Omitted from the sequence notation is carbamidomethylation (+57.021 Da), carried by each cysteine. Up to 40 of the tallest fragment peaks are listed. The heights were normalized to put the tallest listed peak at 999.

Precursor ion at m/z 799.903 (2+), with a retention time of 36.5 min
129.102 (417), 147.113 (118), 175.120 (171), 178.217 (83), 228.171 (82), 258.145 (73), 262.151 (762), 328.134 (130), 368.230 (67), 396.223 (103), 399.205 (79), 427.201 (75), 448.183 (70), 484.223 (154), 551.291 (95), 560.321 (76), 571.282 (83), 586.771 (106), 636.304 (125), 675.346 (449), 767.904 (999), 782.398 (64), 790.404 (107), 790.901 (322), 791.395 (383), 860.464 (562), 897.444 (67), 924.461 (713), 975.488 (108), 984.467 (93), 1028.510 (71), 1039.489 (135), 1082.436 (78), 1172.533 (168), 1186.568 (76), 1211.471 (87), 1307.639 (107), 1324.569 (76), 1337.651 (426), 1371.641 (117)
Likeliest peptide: KVANFDPGTFSLM(ox)R
Match confidence: 90%
Next best: none in contention
Chemical formula: C71H111N19O21S; Calculated mass: 1597.7923 Da; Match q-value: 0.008; Precursor neutral mass: 1597.791 Da; Order not fixed by the main ion series: K1-V2, A3-N4, P7-M13
Fragment matches: 175.120 (y1), 924.461 (y8), 1039.489 (y9), 1186.568 (y10), 1371.641 (y12), 228.171 (b2), 560.321 (b5), 675.346 (b6), 860.464 (y8-CH4SO), 975.488 (y9-CH4SO), 1307.639 (y12-CH4SO), 396.223 (b4-NH3), 767.904 (p-CH4SO(2+)), 790.901 (p-H2O(2+)), 791.395 (p-NH3(2+)), 448.183 (int(ANFD))

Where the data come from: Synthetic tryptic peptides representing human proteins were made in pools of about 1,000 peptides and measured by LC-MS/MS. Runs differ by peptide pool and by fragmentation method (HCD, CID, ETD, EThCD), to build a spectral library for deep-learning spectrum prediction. Instrument = Orbitrap Fusion ETD; fragmentation = HCD. The peptides are synthetic standards.